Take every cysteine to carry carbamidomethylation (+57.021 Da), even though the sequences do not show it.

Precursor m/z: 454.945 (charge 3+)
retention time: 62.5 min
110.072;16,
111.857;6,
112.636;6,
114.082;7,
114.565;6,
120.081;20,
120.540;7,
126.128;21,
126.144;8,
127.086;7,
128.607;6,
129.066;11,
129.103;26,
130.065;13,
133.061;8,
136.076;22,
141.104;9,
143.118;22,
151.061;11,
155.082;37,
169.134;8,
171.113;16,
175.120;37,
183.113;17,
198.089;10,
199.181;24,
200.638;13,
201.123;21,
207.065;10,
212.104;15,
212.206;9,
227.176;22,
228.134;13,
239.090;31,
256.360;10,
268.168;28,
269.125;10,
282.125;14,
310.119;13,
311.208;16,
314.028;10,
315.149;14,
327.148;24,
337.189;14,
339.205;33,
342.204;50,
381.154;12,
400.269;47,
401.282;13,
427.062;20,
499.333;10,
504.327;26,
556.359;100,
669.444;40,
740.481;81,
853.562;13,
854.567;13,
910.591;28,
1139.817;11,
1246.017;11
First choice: AGINPGIAIGVPKR (confidence 99%)
Mods: none | Theoretical neutral mass: 1361.8143 Da | Backbone bonds with an ion: 10 of 13 | Residues whose order the peaks leave open: A1-G2, I3-N4, P12-K13
Interpreted peaks:
110.072;16 none,
111.857;6 none,
112.636;6 none,
114.082;7 none,
114.565;6 none,
120.081;20 none,
120.540;7 none,
126.128;21 none,
126.144;8 none,
127.086;7 none,
128.607;6 none,
129.066;11 b2+,
129.103;26 none,
130.065;13 none,
133.061;8 none,
136.076;22 none,
141.104;9 none,
143.118;22 none,
151.061;11 none,
155.082;37 none,
169.134;8 none,
171.113;16 none,
175.120;37 y1+,
183.113;17 none,
198.089;10 none,
199.181;24 none,
200.638;13 y3++,
201.123;21 none,
207.065;10 none,
212.104;15 none,
212.206;9 none,
227.176;22 none,
228.134;13 none,
239.090;31 none,
256.360;10 none,
268.168;28 internal-PGI,
269.125;10 internal-NPG,
282.125;14 none,
310.119;13 none,
311.208;16 none,
314.028;10 none,
315.149;14 none,
327.148;24 none,
337.189;14 none,
339.205;33 internal-PGIA,
342.204;50 none,
381.154;12 none,
400.269;47 y3+,
401.282;13 none,
427.062;20 none,
499.333;10 y4+,
504.327;26 y10++,
556.359;100 y5+,
669.444;40 y6+,
740.481;81 y7+,
853.562;13 y8+,
854.567;13 y8+ iso1,
910.591;28 y9+,
1139.817;11 none,
1246.017;11 none

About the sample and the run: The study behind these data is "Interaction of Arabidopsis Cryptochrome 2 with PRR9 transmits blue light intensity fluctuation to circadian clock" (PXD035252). The sample derives from Arabidopsis thaliana. Two-week-old PRR9:PRR9-GFP seedlings, 5 h blue light; GFP-Trap immunoprecipitation, on-bead trypsin digestion; 20 cm EASY-Spray C18 nanoLC, 75 min gradient; Orbitrap Fusion Lumos DDA with HCD; Proteome Discoverer 2.4 with phosphorylation as variable modification. Conditions of this sample: genotype: PRR9:PRR9-GFP transgenic; material: seedlings; treatment: blue light 40 µmol m-2 s-1; time: 5 h blue light from ZT0 (ZT5); medium: MS medium with 3% sucrose; extract: GFP-Trap immunoprecipitation of PRR9-GFP, on-bead trypsin digest. The digestion used trypsin. The mass spectrometer used was Orbitrap Fusion Lumos, with HCD as the fragmentation method.